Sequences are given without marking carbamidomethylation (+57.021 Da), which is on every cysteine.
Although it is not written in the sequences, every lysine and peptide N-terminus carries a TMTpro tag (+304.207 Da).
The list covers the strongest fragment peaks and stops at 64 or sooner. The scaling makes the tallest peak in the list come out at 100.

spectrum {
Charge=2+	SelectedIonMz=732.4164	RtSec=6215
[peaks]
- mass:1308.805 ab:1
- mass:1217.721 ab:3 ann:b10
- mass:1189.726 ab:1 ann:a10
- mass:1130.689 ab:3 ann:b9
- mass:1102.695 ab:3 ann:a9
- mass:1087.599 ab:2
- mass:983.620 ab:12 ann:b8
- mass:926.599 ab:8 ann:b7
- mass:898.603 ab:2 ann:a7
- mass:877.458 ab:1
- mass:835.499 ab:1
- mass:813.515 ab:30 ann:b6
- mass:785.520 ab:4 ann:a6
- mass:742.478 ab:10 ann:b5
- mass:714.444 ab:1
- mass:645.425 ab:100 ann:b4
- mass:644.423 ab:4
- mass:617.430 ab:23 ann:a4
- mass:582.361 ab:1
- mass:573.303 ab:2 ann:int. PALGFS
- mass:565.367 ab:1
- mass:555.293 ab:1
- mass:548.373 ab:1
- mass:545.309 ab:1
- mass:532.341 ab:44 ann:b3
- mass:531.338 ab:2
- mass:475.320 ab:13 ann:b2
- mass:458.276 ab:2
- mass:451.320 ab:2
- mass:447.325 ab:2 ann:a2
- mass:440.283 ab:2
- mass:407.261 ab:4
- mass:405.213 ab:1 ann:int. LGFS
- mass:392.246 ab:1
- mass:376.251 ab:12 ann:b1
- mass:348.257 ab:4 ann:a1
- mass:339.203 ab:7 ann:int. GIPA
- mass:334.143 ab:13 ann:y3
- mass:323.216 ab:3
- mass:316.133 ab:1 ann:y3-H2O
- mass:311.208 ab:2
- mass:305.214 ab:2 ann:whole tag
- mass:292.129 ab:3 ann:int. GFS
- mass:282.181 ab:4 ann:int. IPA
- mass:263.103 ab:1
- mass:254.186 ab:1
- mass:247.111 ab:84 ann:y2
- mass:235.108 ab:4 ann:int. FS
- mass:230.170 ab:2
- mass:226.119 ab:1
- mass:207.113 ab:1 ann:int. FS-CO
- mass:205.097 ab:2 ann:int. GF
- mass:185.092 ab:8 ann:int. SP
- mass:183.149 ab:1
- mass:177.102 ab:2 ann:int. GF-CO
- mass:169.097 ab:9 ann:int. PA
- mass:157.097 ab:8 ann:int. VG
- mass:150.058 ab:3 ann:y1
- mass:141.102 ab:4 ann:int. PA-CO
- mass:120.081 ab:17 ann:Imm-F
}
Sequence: AVGIPALGFSPM (prob. 0.99)
PTMs: only the fixed ones; Elemental formula: C62[13C]7H111N13[15N]2O17S; Theoretical neutral mass: 1462.8179 Da; Intensity explained: 92%; Cleavages seen: 11 of 11; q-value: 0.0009; Residues the ladder does not order: none

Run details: Taxonomy: Rattus norvegicus. Experimental condition: material: hippocampus; time: young adult (8 weeks old at start); tmt mix: ethanol gavage and water gavage rats; fraction: 17. The digestion used trypsin. MS/MS acquired on Q Exactive HF.